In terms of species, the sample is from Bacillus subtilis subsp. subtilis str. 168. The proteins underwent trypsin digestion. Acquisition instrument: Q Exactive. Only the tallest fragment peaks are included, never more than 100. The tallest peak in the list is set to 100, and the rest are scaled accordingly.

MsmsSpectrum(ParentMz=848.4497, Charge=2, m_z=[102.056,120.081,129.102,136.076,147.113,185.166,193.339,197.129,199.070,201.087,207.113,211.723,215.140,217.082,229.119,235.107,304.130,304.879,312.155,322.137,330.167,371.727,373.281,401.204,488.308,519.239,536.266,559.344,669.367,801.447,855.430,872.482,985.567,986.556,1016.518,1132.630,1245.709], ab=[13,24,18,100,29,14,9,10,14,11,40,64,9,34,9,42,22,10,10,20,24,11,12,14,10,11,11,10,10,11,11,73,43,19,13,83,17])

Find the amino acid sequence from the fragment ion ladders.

Given a precursor m/z of 848.4497 and a charge of 2+, the neutral mass equals 1694.885 Da.

y series (read from the C-terminus; start 19.018, water plus a proton):
y1 147.113: +128.095 = K
y3 373.281: +226.168 = possibly L/I + L/I
y4 488.308: +115.027 = D
y5 559.344: +71.036 = A
y ion 801.447: +242.103 = possibly N + Q (order not shown)
y ion 872.482: +71.035 = A
y ion 985.567: +113.085 = L/I
y ion 1132.630: +147.063 = F
y ion 1245.709: +113.079 = L/I
Intact peptide (MH+) less the final y ion: 450.18 = a stretch that the mass alone does not identify

We read the b series from the N-terminus, starting from a proton (1.007):
b2 235.107: +234.100 = possibly A + Y, or F + S, or H + P (order not shown)
b3 322.137: +87.030 = S

Across the two ladders, b 322.137 to the complement of y 1245.709: 129.05 = E

Partial sequence: <234.100>SELFLA<242.103>AD<226.168>K. L is written for L/I.

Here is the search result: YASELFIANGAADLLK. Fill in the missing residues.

YA weighs 234.100, for the gap of 234.100.
NGA weighs 242.102, for the gap of 242.103.
LL weighs 226.168, for the gap of 226.168.
Peptide mass: 1694.888 Da (calculated).

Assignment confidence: 0.99
Peak annotations: imm E = 102.056, imm F = 120.081, y1-18 = 129.102, imm Y = 136.076, y1 = 147.113, SE-18 internal = 199.070, a2 = 207.113, SE internal = 217.082, DL internal = 229.119, b2 = 235.107, b3-18 = 304.130, SEL-18 internal = 312.155, b3 = 322.137, SEL internal = 330.167, y3 = 373.281, ASEL internal = 401.204, y4 = 488.308, y5 = 559.344, y8 = 801.447, y9 = 872.482, y10 = 985.567, y11 = 1132.630, y12 = 1245.709